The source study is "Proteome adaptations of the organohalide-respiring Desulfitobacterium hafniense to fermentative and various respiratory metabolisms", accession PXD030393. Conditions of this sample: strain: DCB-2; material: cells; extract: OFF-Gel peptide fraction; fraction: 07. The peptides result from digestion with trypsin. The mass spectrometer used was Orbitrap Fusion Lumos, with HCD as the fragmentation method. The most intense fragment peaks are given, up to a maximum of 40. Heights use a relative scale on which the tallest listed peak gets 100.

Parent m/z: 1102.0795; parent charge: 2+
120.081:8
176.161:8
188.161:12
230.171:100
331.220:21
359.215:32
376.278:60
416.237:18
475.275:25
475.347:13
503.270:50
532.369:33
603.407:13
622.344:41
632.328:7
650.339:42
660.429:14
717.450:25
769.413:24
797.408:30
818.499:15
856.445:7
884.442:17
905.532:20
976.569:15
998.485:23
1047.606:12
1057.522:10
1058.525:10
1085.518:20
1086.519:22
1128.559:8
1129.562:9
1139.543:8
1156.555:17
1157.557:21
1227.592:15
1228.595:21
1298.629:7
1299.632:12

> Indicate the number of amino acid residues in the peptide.
It contains 19 residues.

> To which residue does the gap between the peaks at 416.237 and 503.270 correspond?
The observed gap, 87.033, agrees with the residue mass of serine (S), 87.032.

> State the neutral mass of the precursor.
By the relation M = (m/z − 1.00728) × 2, M is 2202.144 Da.

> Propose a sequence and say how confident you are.
(tmt)-EGSFFSNSAAASTGGAGVK(tmt) (confidence 99%)

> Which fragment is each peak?
120.081 → Imm-F
230.171 → whole tag
331.220 → a1
359.215 → b1
376.278 → y1
416.237 → b2
475.275 → a3
475.347 → y2
503.270 → b3
532.369 → y3
603.407 → y4
622.344 → a4
632.328 → b4-H2O
650.339 → b4
660.429 → y5
717.450 → y6
769.413 → a5
797.408 → b5
818.499 → y7
856.445 → a6
884.442 → b6
905.532 → y8
976.569 → y9
998.485 → b7
1047.606 → y10
1057.522 → a8
1058.525 → a8 13C
1085.518 → b8
1086.519 → b8 13C
1128.559 → a9
1129.562 → a9 13C
1156.555 → b9
1157.557 → b9 13C
1227.592 → b10
1228.595 → b10 13C
1298.629 → b11

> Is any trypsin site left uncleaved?
No missed sites.

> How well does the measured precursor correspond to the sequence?
We calculate m/z 1102.0734, so the error is +5.5 ppm.

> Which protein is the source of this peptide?
Dinitrogenase iron-molybdenum cofactor biosynthesis protein (Dhaf_1982, B8FRA7), residues 35 to 53.